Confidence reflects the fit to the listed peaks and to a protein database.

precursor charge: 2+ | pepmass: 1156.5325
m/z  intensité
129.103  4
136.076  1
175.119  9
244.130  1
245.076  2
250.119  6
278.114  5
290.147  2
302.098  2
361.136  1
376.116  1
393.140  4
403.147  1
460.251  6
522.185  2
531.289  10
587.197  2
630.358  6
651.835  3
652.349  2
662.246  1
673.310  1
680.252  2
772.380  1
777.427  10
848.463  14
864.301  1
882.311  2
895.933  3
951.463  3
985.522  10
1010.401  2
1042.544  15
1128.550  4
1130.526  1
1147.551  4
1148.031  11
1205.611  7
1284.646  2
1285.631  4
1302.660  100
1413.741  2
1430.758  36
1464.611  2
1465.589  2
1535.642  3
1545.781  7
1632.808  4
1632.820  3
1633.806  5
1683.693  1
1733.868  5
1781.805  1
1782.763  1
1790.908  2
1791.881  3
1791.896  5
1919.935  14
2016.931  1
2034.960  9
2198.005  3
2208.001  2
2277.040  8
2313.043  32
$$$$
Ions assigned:
- y1 +R, 175.119
- y2 +D, 290.147
- y4 +GI, 460.251
- y5 +A, 531.289
- y6 +V, 630.358
- y7 +F, 777.427
- y8 +A, 848.463
- y9 +H, 985.522
- y10 +G, 1042.544
- y11 +Y, 1205.611
- y12 +P, 1302.660
- y12++, 651.835
- y13 +K, 1430.758
- y14 +D, 1545.781
- y15 +S, 1632.808
- y16 +T, 1733.868
- y18 +EG, 1919.935
- y19 +D, 2034.960
- y20 +Y, 2198.005
- b2 +NY, 278.114
- b3 +D, 393.140
- b4 +E, 522.185
- b6 +GT, 680.252
- b8 +SD, 882.311
- b9 +K, 1010.401
- b13, 1464.611
- b14 +A, 1535.642
- y12-H2O, 1284.646
- y12-NH3, 1285.631
- y13-NH3, 1413.741
- y18-H2O++, 951.463
- y19-H2O, 2016.931
- b3-NH3, 376.116
- b6-H2O, 662.246
- b8-H2O, 864.301
- a2, 250.119
- precursor-NH3++, 1148.031
- internal DK, 244.130
- internal DE, 245.076
- internal DEG, 302.098
- internal GTSD, 361.136
- internal DEGT, 403.147
- internal PYGHAF, 673.310
- imm(Y), 136.076
- y15 13C, 1633.806
Matches: {"NYDEGTSDKPYGHAFVAGIDR": 0.99}
PTMs: none
Molecular formula: C101H146N28O35
Calculated monoisotopic mass: 2311.0505 Da
Matched intensity: 81%
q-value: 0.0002

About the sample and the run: The study's record names Spodoptera frugiperda and Trichoplusia ni. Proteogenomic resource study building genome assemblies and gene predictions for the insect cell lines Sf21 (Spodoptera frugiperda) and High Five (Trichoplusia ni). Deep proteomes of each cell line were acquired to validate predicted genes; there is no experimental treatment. Cleavage enzyme: trypsin. These are deconvoluted peaks, so an ion of higher charge, the precursor included, can appear at its 1+ m/z.